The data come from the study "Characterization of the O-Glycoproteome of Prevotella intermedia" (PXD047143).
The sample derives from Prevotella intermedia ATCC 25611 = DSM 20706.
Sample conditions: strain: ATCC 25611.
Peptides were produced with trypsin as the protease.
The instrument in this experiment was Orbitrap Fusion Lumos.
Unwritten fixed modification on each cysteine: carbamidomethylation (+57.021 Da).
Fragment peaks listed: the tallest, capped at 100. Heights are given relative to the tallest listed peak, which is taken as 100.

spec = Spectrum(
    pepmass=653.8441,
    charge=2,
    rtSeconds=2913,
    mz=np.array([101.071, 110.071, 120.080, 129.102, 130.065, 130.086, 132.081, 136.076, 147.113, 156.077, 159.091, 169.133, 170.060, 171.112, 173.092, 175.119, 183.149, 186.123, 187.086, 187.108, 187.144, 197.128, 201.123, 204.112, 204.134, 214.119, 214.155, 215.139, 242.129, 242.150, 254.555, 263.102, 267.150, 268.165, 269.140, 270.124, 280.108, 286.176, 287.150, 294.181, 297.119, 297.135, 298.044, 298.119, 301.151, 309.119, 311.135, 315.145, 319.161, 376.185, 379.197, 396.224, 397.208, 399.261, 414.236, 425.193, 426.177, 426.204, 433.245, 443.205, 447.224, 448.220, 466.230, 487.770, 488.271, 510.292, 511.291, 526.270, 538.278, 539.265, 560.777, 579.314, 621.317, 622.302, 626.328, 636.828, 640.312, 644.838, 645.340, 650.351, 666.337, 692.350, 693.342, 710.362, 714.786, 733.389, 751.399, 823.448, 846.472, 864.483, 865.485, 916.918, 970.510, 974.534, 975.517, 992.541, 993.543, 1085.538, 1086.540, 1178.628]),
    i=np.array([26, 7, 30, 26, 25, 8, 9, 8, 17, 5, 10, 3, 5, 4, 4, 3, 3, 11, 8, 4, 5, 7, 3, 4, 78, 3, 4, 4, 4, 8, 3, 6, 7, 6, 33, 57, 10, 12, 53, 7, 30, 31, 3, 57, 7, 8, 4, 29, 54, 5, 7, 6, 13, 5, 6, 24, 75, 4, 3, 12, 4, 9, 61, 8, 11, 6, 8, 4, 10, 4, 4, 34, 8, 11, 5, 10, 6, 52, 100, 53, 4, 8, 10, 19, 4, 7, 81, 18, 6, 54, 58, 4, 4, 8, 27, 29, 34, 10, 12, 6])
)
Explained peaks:
  147.113 y1 +K
  204.134 y2 +G
  319.161 y3 +N[Deamidated]
  466.230 y4 +F
  579.314 y5 +L
  650.351 y6 +A
  751.399 y7 +T
  864.483 y8 +L
  992.541 y9 +Q
  1178.628 y10 +W
  315.145 b2 +QW
  443.205 b3 +Q
  129.102 y1-H2O
  130.086 y1-NH3
  186.123 y2-H2O
  187.108 y2-NH3
  301.151 y3-H2O
  448.220 y4-H2O
  733.389 y7-H2O
  846.472 y8-H2O
  974.534 y9-H2O
  975.517 y9-NH3
  487.770 y9-H2O++
  297.135 b2-H2O
  298.119 b2-NH3
  425.193 b3-H2O
  426.177 b3-NH3
  538.278 b4-H2O
  539.265 b4-NH3
  640.312 b5-NH3
  710.362 b6-H2O
  823.448 b7-H2O
  970.510 b8-H2O
  1085.538 b9-H2O
  101.071 a1
  287.150 a2
  644.838 prec-H2O++
  173.092 int. TA
  187.144 int. LT-CO
  197.128 int. LT-H2O
  214.155 int. QL-CO
  215.139 int. LT
  242.150 int. QL
  263.102 int. FN[Deamidated]
  268.165 int. LTA-H2O
  286.176 int. LTA
  376.185 int. LFN[Deamidated]
  399.261 int. LTAL
  414.236 int. QLTA
  433.245 int. TALF
  447.224 int. ALFN[Deamidated]
  120.080 Imm-F
  159.091 Imm-W
  865.485 y8 isotope
  993.543 y9 isotope
  1086.540 b9-H2O isotope
Assignment: QWQLTALFN[Deamidated]GK, 50%; else QWQITALFN[Deamidated]GK, 50%
I/L variants: identical fragment masses.
Observed mass: 1305.674 Da